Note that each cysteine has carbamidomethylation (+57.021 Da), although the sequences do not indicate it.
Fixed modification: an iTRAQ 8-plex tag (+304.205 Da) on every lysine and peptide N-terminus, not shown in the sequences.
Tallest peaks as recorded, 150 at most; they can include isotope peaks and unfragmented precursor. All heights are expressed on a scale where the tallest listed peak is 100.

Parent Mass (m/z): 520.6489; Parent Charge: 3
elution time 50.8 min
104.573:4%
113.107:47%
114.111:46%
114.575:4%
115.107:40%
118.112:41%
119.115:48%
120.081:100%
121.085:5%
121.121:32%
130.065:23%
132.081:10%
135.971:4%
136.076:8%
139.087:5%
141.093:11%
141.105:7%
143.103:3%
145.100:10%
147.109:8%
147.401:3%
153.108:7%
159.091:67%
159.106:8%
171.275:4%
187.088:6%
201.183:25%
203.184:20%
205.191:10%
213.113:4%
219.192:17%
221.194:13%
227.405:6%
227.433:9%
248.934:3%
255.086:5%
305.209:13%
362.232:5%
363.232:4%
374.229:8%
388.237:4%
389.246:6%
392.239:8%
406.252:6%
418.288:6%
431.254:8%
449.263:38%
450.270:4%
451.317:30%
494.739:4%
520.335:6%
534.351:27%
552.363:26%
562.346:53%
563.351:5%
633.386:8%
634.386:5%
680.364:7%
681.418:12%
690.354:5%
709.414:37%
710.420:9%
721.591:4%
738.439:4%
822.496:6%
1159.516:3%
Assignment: SGIFLWTK (prob. 99%)
Mods: only the fixed ones; Calculated mass: 1558.9333 Da; Share of listed intensity explained: 59%; Cleavages seen: 7 of 7; Order taken from the database: none
Labelled peaks: tag reporter = 113.107, tag reporter = 114.111, tag reporter = 115.107, tag reporter = 118.112, tag reporter = 119.115, tag reporter = 121.121, W immonium = 159.091, tag ion = 305.209, b(1)+ = 392.239, b(2)-H2O+ = 431.254, b(2)+ = 449.263, b(2)+ M+1 = 450.270, y(1)+ = 451.317, a(3)+ = 534.351, y(2)+ = 552.363, b(3)+ = 562.346, b(3)+ M+1 = 563.351, a(4)+ = 681.418, b(4)+ = 709.414, b(4)+ M+1 = 710.420, y(3)+ = 738.439, b(5)+ = 822.496

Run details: Sample: Capra hircus. The sample: strain: Anhui white goat; material: ovary; itraq mix: prepubertal and pubertal ovaries. Digested with trypsin. The experiment used Q Exactive HF as its mass spectrometer.